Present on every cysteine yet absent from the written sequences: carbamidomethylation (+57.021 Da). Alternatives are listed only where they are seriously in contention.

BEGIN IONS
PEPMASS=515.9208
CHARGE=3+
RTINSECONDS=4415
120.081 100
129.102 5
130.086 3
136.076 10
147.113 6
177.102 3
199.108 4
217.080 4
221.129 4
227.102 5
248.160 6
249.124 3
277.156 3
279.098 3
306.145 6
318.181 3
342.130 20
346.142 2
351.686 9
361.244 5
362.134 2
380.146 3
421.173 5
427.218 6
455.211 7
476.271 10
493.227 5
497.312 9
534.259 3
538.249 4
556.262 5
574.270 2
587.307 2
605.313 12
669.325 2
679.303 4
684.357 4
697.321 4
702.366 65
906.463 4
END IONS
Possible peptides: {"LYDTFGFPEDLTK": "secure"}
Share of listed intensity explained: 91%
Bonds covered: 10 of 12
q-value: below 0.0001
Protein: Alanine--tRNA ligase (ALA1, A0A8S8ZG11)
Protein positions: 561-573
Observed mass: 1544.741 Da
Matched peaks: {"147.113": "y1", "248.160": "y2", "361.244": "y3", "476.271": "y4", "605.313": "y5", "702.366": "y6", "351.686": "y6 2+", "906.463": "y8", "277.156": "b2", "493.227": "b4", "697.321": "b6", "129.102": "y1-H2O", "130.086": "y1-NH3", "587.307": "y5-H2O", "684.357": "y6-H2O", "679.303": "b6-H2O", "669.325": "a6", "199.108": "int PE-CO", "217.080": "int DT", "221.129": "int TF-CO", "227.102": "int PE", "249.124": "int TF", "279.098": "int YD", "306.145": "int TFG", "342.130": "int PED", "362.134": "int YDT-H2O", "380.146": "int YDT", "421.173": "int DTFG", "455.211": "int PEDL", "556.262": "int PEDLT", "120.081": "F immonium", "136.076": "Y immonium"}

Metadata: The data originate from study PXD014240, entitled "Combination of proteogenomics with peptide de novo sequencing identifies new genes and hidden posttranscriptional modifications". Sample species: Sordaria macrospora. Sample details: strain: R19027 (wild type); genotype: wild type; genome: PRJNA391581; material: mycelium; time: 7 days; medium: BMM liquid medium; method: trypsin digestion, pH 8. Protease: trypsin.